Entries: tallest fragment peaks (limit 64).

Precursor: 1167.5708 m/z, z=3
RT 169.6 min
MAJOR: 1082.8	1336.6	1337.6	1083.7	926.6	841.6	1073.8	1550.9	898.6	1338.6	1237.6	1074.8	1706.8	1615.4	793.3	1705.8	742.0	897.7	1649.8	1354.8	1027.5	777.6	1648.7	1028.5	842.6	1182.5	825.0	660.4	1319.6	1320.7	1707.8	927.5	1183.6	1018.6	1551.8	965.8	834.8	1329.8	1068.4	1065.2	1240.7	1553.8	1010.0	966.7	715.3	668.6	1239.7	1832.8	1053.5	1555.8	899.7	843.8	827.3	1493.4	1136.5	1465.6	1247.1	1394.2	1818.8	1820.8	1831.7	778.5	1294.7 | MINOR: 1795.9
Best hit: [TMT6plex]-DYLGDFIEHYAQ[Deamidated]LGPSQPPDLAQAQDEPR
Probability: 0.65
Other candidates: [TMT6plex]-DYLGDFIEHYAQLGPSQ[Deamidated]PPDLAQAQDEPR (confidence 0.10); [TMT6plex]-DYLGDFIEHYAQLGPSQPPDLAQAQDEPR via the M+1 peak (confidence 0.10)
Taxon: Homo sapiens
Fragment ions, taking the likeliest candidate: 715.3 is y6, 1027.5 is y9, 1239.7 is y11, 1336.6 is y12, 1648.7 is y15, 825.0 is y15(2+), 1705.8 is y16, 1818.8 is y17, 1354.8 is y24(2+), 793.3 is b5, 1053.5 is b7, 1182.5 is b8, 1319.6 is b9, 742.0 is b10(2+), 1553.8 is b11, 777.6 is b11(2+), 1795.9 is b13, 898.6 is b13(2+), 926.6 is b14(2+), 1237.6 is b20(2+), 1329.8 is b22(2+), 1493.4 is b25(2+), 1550.9 is b26(2+), 1615.4 is b27(2+), 660.4 is b9(2+) or b4-H2O, 1010.0 is y19(2+) or b16-H2O(2+), 1183.6 is b8 13C, 1320.7 is b9 13C, 1337.6 is y12 13C, 1649.8 is y15 13C, 1706.8 is y16 13C

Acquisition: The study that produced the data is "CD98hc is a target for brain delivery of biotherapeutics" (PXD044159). Species of origin: Homo sapiens. Enzyme: trypsin. Instrument used: Orbitrap Fusion. Fragmentation used: CID. Fragment masses are of low resolution, good to about 0.5 m/z.